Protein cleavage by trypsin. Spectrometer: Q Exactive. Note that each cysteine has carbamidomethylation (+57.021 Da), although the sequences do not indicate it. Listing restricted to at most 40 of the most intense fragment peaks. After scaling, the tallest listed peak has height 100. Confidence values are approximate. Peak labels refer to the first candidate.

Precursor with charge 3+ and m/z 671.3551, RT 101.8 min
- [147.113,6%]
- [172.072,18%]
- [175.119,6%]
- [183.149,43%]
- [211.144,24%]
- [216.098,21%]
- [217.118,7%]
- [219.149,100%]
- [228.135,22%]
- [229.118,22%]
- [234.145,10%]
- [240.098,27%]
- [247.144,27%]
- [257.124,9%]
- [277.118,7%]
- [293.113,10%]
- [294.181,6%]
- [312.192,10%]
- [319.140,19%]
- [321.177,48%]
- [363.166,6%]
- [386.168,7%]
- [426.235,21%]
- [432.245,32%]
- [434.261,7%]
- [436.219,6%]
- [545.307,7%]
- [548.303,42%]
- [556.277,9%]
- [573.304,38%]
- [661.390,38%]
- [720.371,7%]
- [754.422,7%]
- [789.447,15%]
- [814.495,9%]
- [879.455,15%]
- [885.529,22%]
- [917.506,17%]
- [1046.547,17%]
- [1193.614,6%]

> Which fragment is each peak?
147.113 y1 | 234.145 y2 | 321.177 y3 | 434.261 y4 | 548.303 y5 | 661.390 y6 | 789.447 y7 | 917.506 y8 | 1046.547 y9 | 1193.614 y10 | 247.144 b2 | 217.118 y2-17 | 219.149 a2 | 183.149 internal PI-28 | 211.144 internal PI | 216.098 internal TN | 228.135 internal IN | 257.124 internal QQ | 277.118 internal FE | 294.181 internal PIT-18 | 312.192 internal PIT | 363.166 internal TNF | 386.168 internal EQQ | 426.235 internal PITN | 573.304 internal PITNF | 720.371 internal PITNFF

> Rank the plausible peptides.
VFPITNFFEQQINISSK
Match probability: 99%

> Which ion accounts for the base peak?
The peak at m/z 219.149 is assigned to a2, which represents the first 2 residues (VF), charge 1+, minus CO.